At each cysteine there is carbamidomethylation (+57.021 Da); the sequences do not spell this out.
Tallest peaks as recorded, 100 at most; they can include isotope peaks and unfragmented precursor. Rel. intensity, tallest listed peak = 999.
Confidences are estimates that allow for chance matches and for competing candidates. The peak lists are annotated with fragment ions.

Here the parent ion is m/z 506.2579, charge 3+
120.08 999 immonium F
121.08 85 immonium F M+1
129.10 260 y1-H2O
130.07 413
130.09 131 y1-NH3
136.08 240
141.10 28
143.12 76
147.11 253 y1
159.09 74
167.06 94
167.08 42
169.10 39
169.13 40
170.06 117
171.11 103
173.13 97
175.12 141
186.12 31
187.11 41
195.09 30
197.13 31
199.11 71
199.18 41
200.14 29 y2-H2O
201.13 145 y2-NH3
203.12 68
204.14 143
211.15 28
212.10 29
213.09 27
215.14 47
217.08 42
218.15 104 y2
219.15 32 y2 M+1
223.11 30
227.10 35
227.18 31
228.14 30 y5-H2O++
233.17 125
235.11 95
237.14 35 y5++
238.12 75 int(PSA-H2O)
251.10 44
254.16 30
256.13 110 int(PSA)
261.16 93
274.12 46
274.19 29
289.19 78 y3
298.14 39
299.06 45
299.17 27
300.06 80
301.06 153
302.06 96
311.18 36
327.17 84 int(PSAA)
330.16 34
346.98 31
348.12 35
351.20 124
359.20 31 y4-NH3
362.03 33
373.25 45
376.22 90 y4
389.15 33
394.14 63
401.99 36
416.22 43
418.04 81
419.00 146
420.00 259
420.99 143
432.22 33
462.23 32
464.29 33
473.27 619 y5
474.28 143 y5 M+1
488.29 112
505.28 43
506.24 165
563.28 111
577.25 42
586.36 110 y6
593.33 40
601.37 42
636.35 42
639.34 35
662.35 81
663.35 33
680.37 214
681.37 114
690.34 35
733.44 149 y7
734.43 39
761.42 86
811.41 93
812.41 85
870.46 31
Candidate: FMDFGSVFLPSAAK
Est. probability: 99%
Elemental formula: C72H105N15O19S
Calculated mass: 1515.7432 Da
Mass error: +5.7 ppm
Cleavages seen: 7 of 13
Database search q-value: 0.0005
Precursor neutral mass: 1515.752 Da

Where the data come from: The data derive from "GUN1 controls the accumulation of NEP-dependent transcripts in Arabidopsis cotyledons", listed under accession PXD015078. Species: Arabidopsis thaliana. Recorded for this sample: strain: Col-0; genotype: wild type; material: seedlings (cotyledons); treatment: lincomycin; time: 6 days after sowing; extract: soluble protein fraction. Protein cleavage by trypsin. The instrument used was Q Exactive.